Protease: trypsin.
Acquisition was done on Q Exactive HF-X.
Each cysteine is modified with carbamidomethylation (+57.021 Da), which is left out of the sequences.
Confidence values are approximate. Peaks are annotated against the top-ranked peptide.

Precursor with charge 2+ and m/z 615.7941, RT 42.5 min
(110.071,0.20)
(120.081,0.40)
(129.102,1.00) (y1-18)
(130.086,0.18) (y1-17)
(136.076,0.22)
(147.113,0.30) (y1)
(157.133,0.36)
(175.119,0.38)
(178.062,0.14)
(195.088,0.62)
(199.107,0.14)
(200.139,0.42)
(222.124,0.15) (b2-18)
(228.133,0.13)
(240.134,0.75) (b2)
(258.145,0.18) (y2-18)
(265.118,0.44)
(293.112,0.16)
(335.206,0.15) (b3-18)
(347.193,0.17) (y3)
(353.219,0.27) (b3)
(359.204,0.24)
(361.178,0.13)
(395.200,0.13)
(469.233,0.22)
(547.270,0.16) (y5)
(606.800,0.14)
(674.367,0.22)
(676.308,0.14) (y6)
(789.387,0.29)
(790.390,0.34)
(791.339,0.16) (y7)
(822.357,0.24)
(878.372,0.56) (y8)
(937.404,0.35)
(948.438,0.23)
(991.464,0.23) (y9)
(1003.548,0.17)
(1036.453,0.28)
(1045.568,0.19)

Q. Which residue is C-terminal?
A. The residue is lysine (K).

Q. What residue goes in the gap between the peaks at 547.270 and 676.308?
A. They sit 129.038 apart, and that matches glutamate (E) (residue mass 129.043).

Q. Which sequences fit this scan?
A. [Gln->pyro-Glu]-QKISDEAEAEK
Est. probability: 99%